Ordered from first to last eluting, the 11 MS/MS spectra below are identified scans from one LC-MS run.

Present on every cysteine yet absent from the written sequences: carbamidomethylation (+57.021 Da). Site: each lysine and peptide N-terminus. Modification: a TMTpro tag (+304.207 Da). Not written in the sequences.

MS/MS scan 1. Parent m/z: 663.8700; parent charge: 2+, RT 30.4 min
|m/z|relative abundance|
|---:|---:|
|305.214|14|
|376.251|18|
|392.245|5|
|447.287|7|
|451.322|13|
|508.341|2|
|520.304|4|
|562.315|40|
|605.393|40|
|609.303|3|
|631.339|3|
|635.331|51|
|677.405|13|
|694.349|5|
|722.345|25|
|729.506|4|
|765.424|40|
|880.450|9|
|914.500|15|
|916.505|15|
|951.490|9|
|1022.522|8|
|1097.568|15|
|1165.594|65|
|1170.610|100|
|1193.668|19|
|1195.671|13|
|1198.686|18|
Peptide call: AADCPGK (0.99)
Fragment assignments: 451.322 = y1, 508.341 = y2, 605.393 = y3, 765.424 = y4, 880.450 = y5, 951.490 = y6, 376.251 = b1, 447.287 = b2, 562.315 = b3, 722.345 = b4, 694.349 = a4, 305.214 = intact tag

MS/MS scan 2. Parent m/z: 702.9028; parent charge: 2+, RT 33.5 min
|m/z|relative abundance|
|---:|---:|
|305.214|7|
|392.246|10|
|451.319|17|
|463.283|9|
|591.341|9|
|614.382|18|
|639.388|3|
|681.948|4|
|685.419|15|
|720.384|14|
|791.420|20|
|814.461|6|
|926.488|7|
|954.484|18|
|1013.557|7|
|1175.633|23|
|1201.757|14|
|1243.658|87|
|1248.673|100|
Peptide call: SAQEAYK (0.99)
Fragment assignments: 451.319 = y1, 614.382 = y2, 685.419 = y3, 814.461 = y4, 1013.557 = y6, 392.246 = b1, 463.283 = b2, 591.341 = b3, 720.384 = b4, 791.420 = b5, 954.484 = b6, 926.488 = a6, 305.214 = intact tag

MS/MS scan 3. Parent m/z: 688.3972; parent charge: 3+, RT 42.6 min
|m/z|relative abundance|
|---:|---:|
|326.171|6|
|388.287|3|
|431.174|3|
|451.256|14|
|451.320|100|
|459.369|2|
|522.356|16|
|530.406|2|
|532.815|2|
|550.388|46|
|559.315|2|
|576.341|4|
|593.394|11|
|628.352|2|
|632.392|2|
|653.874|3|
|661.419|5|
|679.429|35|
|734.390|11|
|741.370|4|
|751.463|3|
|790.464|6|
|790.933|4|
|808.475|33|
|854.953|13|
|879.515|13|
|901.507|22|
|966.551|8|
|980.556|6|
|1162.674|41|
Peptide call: RDPIDPVSAGASAAK (0.99)
Fragment assignments: 451.320 = y1, 522.356 = y2, 593.394 = y3, 751.463 = y5, 879.515 = y7, 966.551 = y8, 1162.674 = y10, 576.341 = b2, 901.507 = b5, 451.256 = b5^2, 628.352 = b9^2, 559.315 = b2-NH3, 980.556 = b6-H2O, 326.171 = internal DPI

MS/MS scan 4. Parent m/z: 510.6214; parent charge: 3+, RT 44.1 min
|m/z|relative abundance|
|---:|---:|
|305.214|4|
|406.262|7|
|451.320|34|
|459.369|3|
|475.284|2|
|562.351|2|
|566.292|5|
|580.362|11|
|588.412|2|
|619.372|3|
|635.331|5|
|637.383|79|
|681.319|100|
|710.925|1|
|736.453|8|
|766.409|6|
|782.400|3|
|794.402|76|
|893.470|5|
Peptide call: TCDLVGEK (0.99)
Fragment assignments: 451.320 = y1, 580.362 = y2, 637.383 = y3, 736.453 = y4, 406.262 = b1, 566.292 = b2, 681.319 = b3, 794.402 = b4, 893.470 = b5, 562.351 = y2-H2O, 619.372 = y3-H2O, 766.409 = a4, 305.214 = intact tag

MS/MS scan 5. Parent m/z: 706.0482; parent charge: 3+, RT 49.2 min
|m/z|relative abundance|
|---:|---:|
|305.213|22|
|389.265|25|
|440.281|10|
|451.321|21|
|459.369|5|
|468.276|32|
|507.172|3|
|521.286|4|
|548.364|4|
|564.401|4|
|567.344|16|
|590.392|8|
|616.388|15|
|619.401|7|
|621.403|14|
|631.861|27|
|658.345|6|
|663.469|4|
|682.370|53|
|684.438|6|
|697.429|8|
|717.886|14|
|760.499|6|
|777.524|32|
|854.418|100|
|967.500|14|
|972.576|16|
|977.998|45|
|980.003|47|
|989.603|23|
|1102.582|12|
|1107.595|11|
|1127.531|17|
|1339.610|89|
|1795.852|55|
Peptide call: YVDGDLCPDGIRK (0.99)
Fragment assignments: 451.321 = y1, 777.524 = y4, 389.265 = y4^2, 989.603 = y6, 631.861 = y8^2, 717.886 = y10^2, 468.276 = b1, 567.344 = b2, 682.370 = b3, 854.418 = b5, 967.500 = b6, 1127.531 = b7, 1339.610 = b9, 590.392 = y2-NH3, 760.499 = y4-NH3, 972.576 = y6-NH3, 440.281 = a1, 305.213 = intact tag

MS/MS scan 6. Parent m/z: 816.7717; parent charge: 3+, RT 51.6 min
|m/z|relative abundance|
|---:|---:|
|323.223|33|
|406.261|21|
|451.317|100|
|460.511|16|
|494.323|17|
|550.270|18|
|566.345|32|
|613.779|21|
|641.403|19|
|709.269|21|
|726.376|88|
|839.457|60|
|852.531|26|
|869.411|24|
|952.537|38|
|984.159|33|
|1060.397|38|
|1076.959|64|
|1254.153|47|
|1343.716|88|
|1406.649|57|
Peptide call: TAGSVRGGDEVYLLCDK (0.90)
Fragment assignments: 451.317 = y1, 566.345 = y2, 726.376 = y3, 839.457 = y4, 952.537 = y5, 1343.716 = y8, 406.261 = b1, 550.270 = internal YLLC

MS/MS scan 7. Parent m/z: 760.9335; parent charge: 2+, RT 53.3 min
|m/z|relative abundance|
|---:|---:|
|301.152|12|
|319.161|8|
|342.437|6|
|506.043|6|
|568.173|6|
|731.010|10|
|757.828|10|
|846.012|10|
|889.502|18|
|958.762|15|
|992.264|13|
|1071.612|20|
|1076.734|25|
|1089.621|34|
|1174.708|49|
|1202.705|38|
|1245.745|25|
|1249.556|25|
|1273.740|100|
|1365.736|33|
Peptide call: RGLEELSLAQT (0.90)
Fragment assignments: 319.161 = y3, 889.502 = b5, 1089.621 = b7, 1202.705 = b8, 1273.740 = b9, 301.152 = y3-H2O, 1071.612 = b7-H2O, 1174.708 = a8, 1245.745 = a9

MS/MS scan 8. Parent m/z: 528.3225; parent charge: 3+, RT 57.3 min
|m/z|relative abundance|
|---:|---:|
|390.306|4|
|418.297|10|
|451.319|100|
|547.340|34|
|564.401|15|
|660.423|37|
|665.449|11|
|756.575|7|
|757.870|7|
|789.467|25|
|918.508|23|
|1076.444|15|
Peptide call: IELEETIK (0.99)
Fragment assignments: 451.319 = y1, 564.401 = y2, 665.449 = y3, 418.297 = b1, 547.340 = b2, 660.423 = b3, 789.467 = b4, 918.508 = b5, 390.306 = a1

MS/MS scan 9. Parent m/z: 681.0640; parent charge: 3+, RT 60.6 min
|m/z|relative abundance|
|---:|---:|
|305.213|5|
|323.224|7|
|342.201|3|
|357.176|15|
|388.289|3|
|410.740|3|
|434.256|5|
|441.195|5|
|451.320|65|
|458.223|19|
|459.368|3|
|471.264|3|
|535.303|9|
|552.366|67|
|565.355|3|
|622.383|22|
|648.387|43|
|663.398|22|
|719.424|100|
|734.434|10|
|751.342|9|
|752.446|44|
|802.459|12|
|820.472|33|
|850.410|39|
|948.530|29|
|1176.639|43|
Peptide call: ETLATQLDLAETK (0.90)
Fragment assignments: 451.320 = y1, 552.366 = y2, 752.446 = y4, 434.256 = b1, 535.303 = b2, 648.387 = b3, 719.424 = b4, 820.472 = b5, 948.530 = b6, 1176.639 = b8, 663.398 = y3-H2O, 734.434 = y4-H2O, 802.459 = b5-H2O, 342.201 = internal LDL, 357.176 = internal QLD, 458.223 = internal TQLD, 305.213 = intact tag

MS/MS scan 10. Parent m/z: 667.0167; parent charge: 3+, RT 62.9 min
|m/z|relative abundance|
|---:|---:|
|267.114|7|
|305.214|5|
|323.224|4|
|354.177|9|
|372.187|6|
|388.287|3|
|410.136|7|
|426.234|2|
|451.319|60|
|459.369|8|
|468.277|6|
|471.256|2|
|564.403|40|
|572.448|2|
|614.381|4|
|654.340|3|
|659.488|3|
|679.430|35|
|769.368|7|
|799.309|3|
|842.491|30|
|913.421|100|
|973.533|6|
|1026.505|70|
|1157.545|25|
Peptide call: YGEDSGLMYDLK (0.99)
Fragment assignments: 451.319 = y1, 564.403 = y2, 679.430 = y3, 842.491 = y4, 973.533 = y5, 468.277 = b1, 654.340 = b3, 769.368 = b4, 913.421 = b6, 1026.505 = b7, 1157.545 = b8, 410.136 = internal MYD, 305.214 = intact tag

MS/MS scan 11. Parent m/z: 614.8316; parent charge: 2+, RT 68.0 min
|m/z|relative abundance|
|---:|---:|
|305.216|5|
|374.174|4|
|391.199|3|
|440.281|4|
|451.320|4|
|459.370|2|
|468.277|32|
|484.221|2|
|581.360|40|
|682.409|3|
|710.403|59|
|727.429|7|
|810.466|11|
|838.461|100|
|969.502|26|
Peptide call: YLEQMQI (0.98)
Fragment assignments: 391.199 = y3, 468.277 = b1, 581.360 = b2, 710.403 = b3, 838.461 = b4, 969.502 = b5, 374.174 = y3-NH3, 440.281 = a1, 682.409 = a3, 810.466 = a4, 305.216 = intact tag

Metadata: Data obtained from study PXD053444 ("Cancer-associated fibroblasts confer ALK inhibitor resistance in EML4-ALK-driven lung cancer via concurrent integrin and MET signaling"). The biological source of the sample is Homo sapiens. The study asks how cancer-associated fibroblasts make EML4-ALK-driven non-small cell lung cancer cells resistant to ALK kinase inhibitors. Cell-type-specific labelling with amino acid precursors (CTAP) was combined with TMTpro 16-plex expression proteomics to compare cancer cells in monoculture and in coculture with fibroblasts, treated with vehicle (DMSO) or an ALK inhibitor, with 4 replicates each. All runs here are high-pH fractions of one multiplexed pool. Experimental condition: run type: fraction series; extract: whole proteome (no phospho-enrichment); tmt channels: vehicle (DMSO) or ALK inhibitor (AL1), monoculture or coculture with fibroblasts, 4 replicates each; fraction: 12. Enzymatic digestion was performed using trypsin. What were the spectra measured on? Q Exactive.